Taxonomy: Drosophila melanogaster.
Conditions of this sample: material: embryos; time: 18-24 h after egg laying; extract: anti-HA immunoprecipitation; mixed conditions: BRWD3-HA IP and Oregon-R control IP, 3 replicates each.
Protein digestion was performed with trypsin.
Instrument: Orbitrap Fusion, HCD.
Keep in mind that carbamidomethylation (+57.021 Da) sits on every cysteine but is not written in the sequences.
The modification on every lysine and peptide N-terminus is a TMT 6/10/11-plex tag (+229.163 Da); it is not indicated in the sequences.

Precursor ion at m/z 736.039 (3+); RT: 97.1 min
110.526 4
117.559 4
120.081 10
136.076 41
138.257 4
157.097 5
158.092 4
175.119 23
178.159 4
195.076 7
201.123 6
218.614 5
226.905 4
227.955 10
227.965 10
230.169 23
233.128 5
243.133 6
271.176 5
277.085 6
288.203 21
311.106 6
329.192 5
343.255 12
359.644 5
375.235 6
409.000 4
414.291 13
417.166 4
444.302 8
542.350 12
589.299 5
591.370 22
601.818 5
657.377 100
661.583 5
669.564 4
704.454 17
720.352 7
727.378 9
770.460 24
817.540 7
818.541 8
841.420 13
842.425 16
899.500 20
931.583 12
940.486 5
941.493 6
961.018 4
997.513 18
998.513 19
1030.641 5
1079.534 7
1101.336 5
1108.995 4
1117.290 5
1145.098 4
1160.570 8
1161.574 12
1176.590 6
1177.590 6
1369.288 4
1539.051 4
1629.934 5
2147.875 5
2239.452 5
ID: IAQDLEM[Oxidation]YGVNYFEIR (high, 99%)
Share of listed intensity explained: 61%
Backbone bonds with an ion: 13 of 15
Stretches of unproven order: Y12-E14
Peak labels:
120.081  immonium F
136.076  immonium Y
157.097  internal GV
158.092  y1-NH3
175.119  y1
230.169  tag ion
243.133  internal LE
271.176  y2-NH3
277.085  internal EM[Oxidation]
288.203  y2
311.106  internal M[Oxidation]Y
343.255  b1
414.291  b2
542.350  b3
657.377  b4
727.378  y5
770.460  b5
841.420  y6
899.500  b6
940.486  y7
941.493  y7 13C
997.513  y8
998.513  y8 13C
1160.570  y9
1161.574  y9 13C